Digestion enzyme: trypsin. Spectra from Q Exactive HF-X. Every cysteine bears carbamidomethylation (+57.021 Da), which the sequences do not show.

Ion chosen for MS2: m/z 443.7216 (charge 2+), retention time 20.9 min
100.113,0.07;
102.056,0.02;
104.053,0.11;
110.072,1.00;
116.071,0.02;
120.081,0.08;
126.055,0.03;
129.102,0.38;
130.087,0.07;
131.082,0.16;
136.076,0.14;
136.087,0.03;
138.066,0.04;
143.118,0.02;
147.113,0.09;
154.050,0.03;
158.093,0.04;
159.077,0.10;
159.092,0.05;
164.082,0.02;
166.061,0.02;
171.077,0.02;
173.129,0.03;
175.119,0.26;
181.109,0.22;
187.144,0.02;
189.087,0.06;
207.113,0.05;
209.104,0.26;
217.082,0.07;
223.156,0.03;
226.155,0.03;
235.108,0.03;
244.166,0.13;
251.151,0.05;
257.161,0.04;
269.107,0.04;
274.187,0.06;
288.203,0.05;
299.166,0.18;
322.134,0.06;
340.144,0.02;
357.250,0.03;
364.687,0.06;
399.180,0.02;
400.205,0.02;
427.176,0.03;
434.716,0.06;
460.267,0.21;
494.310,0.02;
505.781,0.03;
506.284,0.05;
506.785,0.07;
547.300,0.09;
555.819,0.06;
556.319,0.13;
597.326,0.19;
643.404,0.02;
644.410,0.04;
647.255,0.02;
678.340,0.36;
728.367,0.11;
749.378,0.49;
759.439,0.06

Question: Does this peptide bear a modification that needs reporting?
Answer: No.

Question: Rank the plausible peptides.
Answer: SAMHWVR
Match probability: 0.99

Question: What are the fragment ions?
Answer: 104.053 imm M, 110.072 imm H, 131.082 a2, 158.093 y1-NH3, 159.077 b2, 159.092 imm W, 175.119 y1, 257.161 y2-NH3, 269.107 internal-MH, 274.187 y2, 299.166 y4^2+, 340.144 internal-AMH, 364.687 y5^2+, 399.180 a4, 400.205 y6^2+, 427.176 b4, 434.716 precursor-H2O^2+, 460.267 y3, 597.326 y4, 728.367 y5